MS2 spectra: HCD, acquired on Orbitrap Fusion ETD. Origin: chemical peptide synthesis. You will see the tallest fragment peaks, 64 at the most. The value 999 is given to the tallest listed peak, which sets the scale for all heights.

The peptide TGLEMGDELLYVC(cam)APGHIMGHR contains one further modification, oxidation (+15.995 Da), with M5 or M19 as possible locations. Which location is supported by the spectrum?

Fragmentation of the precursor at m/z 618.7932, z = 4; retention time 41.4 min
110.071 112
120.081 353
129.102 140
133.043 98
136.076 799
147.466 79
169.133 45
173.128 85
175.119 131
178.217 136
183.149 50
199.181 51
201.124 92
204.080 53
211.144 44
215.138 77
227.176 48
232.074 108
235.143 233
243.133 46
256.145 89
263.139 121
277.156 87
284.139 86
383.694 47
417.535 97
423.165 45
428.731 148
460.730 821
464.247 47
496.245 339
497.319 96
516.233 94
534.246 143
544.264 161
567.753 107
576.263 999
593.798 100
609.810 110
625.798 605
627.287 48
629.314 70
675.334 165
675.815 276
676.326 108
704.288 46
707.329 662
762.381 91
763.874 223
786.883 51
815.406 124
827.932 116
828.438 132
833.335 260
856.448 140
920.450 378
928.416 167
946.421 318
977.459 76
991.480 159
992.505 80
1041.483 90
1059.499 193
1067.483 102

ion(s): y8++ at 460.730, y10++ at 576.263 and y12++ at 707.329 | fits: M19 | does not fit: M5. The site turns out to be M19: TGLEMGDELLYVC(cam)APGHIM(ox)GHR.

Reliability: firm
Labelled peaks:
- 175.119: y1
- 516.233: y4
- 629.314: y5
- 383.694: y6++
- 920.450: y8
- 460.730: y8++
- 991.480: y9
- 496.245: y9++
- 576.263: y10++
- 625.798: y11++
- 417.535: y11+++
- 707.329: y12++
- 763.874: y13++
- 704.288: b7
- 833.335: b8
- 946.421: b9
- 1059.499: b10
- 856.448: y8-CH4SO
- 428.731: y8-CH4SO++
- 464.247: y9-CH4SO++
- 544.264: y10-CH4SO++
- 567.753: y10-NH3++
- 593.798: y11-CH4SO++
- 675.334: y12-CH4SO++
- 928.416: b9-H2O
- 1041.483: b10-H2O
- 199.181: int(LL-CO)
- 204.080: int(C(cam)A-CO)
- 215.138: int(LE-CO)
- 227.176: int(LL)
- 232.074: int(C(cam)A)
- 235.143: int(YV-CO)
- 243.133: int(LE)
- 263.139: int(YV)
- 277.156: int(LY)
- 423.165: int(YVC(cam))
- 110.071: Imm-H
- 133.043: Imm-C(cam)
- 136.076: Imm-Y